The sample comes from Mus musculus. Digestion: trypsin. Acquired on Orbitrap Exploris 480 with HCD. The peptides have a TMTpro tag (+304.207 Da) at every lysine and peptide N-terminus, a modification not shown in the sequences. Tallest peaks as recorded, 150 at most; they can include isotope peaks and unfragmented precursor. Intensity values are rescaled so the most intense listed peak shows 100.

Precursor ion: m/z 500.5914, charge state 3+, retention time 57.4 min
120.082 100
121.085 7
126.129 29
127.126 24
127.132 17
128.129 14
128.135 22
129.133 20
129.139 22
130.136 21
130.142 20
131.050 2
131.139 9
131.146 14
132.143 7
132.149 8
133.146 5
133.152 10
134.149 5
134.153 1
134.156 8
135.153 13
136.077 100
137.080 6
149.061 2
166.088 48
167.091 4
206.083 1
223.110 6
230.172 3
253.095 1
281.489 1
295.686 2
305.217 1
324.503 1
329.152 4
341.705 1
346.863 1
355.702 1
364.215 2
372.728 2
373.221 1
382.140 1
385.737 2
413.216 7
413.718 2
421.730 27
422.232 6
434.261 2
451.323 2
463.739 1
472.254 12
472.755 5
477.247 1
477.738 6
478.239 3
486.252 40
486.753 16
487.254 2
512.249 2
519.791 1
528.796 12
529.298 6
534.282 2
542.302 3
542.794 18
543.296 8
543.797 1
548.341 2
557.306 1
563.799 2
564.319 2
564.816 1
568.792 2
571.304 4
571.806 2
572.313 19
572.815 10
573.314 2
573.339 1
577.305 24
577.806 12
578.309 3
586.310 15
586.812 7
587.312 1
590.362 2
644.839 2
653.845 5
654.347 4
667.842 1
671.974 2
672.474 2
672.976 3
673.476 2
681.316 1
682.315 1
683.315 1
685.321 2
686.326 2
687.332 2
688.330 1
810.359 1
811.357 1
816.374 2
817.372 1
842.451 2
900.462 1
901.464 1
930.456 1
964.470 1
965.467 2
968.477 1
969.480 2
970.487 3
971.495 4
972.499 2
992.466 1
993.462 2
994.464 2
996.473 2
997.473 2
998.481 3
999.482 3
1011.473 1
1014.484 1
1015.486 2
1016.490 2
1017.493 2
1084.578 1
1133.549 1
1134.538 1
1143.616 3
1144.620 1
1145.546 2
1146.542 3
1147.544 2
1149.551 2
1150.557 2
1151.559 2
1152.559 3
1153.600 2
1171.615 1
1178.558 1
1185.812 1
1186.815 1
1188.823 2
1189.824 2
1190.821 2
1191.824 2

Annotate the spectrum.
Imm-Y = 136.077; Imm-F = 120.082; y1 = 166.088; b5++ = 486.252; tag reporter = 126.129; b4++ = 421.730; b7-H2O++ = 577.305; tag reporter = 127.126; tag reporter = 129.139; tag reporter = 128.135; tag reporter = 130.136; tag reporter = 129.133; tag reporter = 130.142; b6++ = 542.794; tag reporter = 127.132; b5++ isotope = 486.753; b7++ = 586.310; tag reporter = 128.129; tag reporter = 131.146; tag reporter = 135.153; b7-H2O++ isotope = 577.806; tag reporter = 133.152; tag reporter = 131.139; b6++ isotope = 543.296; tag reporter = 134.156; tag reporter = 132.149; b4-NH3++ = 413.216; Imm-F isotope = 121.085; tag reporter = 132.143; b7++ isotope = 586.812; Imm-Y isotope = 137.080; b5-NH3++ = 477.738; b4++ isotope = 422.232; tag reporter = 134.149; tag reporter = 133.146; y1 isotope = 167.091; b5 = 971.495; y2 = 329.152; b7-H2O++ 2nd isotope = 578.309; a7 = 1143.616; b5-NH3++ isotope = 478.239; b5 isotope = 972.499; b2 = 590.362; b5++ 2nd isotope = 487.254; b4-NH3++ isotope = 413.718; b7-H2O = 1153.600; b3++ = 364.215; b4 = 842.451; b1 = 434.261; b2++ = 295.686; b6-NH3++ = 534.282; a7 isotope = 1144.620; b3-NH3++ = 355.702; whole tag = 305.217; b7 = 1171.615; HD internal = 253.095; HDE internal = 382.140; b7++ 2nd isotope = 587.312; b6++ 2nd isotope = 543.797; b5-H2O++ = 477.247; b6 = 1084.578; tag reporter = 134.153; b8++ = 667.842; b2-NH3 = 573.339

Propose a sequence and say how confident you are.
* ERHDELSYF (confidence 0.99)

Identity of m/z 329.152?
The peak at m/z 329.152 belongs to y2, i.e. the last 2 residues (YF), charge 1+.

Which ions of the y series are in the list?
y1 and y2.

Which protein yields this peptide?
Cystatin-B (Cstb, Q62426), residues 90 to 98.

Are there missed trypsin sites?
1, C-terminal to R2.